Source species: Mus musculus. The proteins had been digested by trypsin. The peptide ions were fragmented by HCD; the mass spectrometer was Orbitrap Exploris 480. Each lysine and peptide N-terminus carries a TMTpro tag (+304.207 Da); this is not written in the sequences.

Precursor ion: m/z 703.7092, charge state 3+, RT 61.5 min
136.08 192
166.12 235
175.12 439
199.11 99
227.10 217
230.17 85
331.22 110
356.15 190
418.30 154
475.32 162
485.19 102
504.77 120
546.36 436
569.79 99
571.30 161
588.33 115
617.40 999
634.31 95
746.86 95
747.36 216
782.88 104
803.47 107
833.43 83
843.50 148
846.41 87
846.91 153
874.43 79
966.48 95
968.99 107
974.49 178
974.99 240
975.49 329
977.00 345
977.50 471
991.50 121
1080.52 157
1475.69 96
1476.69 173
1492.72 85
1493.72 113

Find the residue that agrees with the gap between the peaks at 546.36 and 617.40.
For a gap of 71.04, the match is alanine (A), with residue mass 71.04.

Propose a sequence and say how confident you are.
LGAAPEEESAYVAGERR
How sure: 99%

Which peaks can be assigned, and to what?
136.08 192 immonium Y
166.12 235 y2++
175.12 439 y1+
199.11 99 int. PE-CO
227.10 217 int. PE
230.17 85 ?
331.22 110 y2+
356.15 190 int. PEE
418.30 154 b1+
475.32 162 b2+
485.19 102 int. PEEE
504.77 120 y9++
546.36 436 b3+
569.79 99 ?
571.30 161 y5-NH3+
588.33 115 y5+
617.40 999 b4+
634.31 95 ?
746.86 95 y13++
747.36 216 ?
782.88 104 ?
803.47 107 ?
833.43 83 y7-NH3+
843.50 148 b6+
846.41 87 y16++
846.91 153 y16++ 13C
874.43 79 ?
966.48 95 ?
968.99 107 ?
974.49 178 ?
974.99 240 ?
975.49 329 ?
977.00 345 ?
977.50 471 ?
991.50 121 y9-NH3+
1080.52 157 ?
1475.69 96 y13-NH3+
1476.69 173 ?
1492.72 85 y13+
1493.72 113 y13+ 13C

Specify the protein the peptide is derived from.
NSFL1 cofactor p47 (Nsfl1c, Q9CZ44), residues 157 to 173.

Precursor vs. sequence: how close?
A theoretical m/z of 703.7014 puts the error at +11.1 ppm.

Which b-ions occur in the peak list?
b1, b2, b3, b4 and b6.

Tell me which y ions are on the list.
y1, y2, y5, y9, y13 and y16.